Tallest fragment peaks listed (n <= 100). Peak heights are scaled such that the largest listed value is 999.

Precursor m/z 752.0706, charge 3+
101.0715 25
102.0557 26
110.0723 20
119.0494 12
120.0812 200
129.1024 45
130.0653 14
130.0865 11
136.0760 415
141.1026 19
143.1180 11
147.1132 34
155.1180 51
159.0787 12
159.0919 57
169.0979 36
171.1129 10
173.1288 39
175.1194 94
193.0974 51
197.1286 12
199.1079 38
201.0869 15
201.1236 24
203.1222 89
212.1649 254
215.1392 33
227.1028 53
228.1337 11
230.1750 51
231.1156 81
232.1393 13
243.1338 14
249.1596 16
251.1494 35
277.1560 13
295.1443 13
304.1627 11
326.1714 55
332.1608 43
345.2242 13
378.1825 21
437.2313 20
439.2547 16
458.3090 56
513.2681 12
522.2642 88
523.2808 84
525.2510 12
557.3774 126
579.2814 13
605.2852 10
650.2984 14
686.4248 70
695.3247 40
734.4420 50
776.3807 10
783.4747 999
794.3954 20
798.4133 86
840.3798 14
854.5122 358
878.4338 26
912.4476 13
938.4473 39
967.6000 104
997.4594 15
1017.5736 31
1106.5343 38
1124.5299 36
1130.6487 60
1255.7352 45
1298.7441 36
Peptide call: VMFFSTVGSPAYIAPEVLIGR [confident, 99%]
Modifications: none; Precursor error: +1.4 ppm; Explained intensity: 72%; Bonds covered: 14 of 20
Interpreted peaks: imm E (102.0557) | imm F (120.0812) | imm Y (136.0760) | int. PA-CO (141.1026) | int. IG-CO (143.1180) | int. PA (169.0979) | int. IG (171.1129) | int. TV-CO (173.1288) | y1+ (175.1194) | int. PE-CO (199.1079) | int. TV (201.1236) | a2+ (203.1222) | int. PE (227.1028) | b2+ (231.1156) | y2+ (232.1393) | int. YI-CO (249.1596) | int. YI (277.1560) | int. FF (295.1443) | int. PEV (326.1714) | int. PAY (332.1608) | y3+ (345.2242) | b3+ (378.1825) | int. PEVL (439.2547) | y4+ (458.3090) | b4+ (525.2510) | y5+ (557.3774) | y6+ (686.4248) | b6-H2O+ (695.3247) | y7+ (783.4747) | b7-H2O+ (794.3954) | y8+ (854.5122) | b9-H2O+ (938.4473) | y9+ (967.6000) | b11-H2O+ (1106.5343) | b11+ (1124.5299) | y10+ (1130.6487) | y12+ (1298.7441)

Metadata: This sample is of Trypanosoma brucei origin. Sample details: material: cells; time: bloodstream form. The protease used was trypsin. MS/MS acquired on Q Exactive. Note that fragments of known charge are reported as if singly charged.